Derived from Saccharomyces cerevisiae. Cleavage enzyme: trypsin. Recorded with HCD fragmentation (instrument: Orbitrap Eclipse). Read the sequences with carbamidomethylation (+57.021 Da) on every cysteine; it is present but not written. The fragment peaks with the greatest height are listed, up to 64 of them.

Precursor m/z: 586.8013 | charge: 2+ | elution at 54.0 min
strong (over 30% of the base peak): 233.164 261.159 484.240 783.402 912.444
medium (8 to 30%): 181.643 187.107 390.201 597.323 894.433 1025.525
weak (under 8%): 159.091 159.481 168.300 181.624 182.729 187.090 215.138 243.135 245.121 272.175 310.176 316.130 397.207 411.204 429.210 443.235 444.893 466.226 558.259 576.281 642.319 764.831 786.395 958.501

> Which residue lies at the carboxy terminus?
It is lysine (K).

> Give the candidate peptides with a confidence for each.
FLEWISSYK
P(correct): 99%

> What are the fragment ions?
912.444 -> y7; 233.164 -> a2; 783.402 -> y6; 261.159 -> b2; 484.240 -> y4; 597.323 -> y5; 1025.525 -> y8; 894.433 -> y7-H2O; 390.201 -> b3; 397.207 -> y3; 310.176 -> y2; 159.091 -> imm(W); 316.130 -> internal-EW; 243.135 -> internal-LE; 466.226 -> y4-H2O; 215.138 -> internal-LE-CO; 429.210 -> internal-LEW; 576.281 -> b4; 411.204 -> internal-LEW-H2O

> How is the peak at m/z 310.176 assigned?
m/z 310.176: y2, the last 2 residues (YK), charge 1+.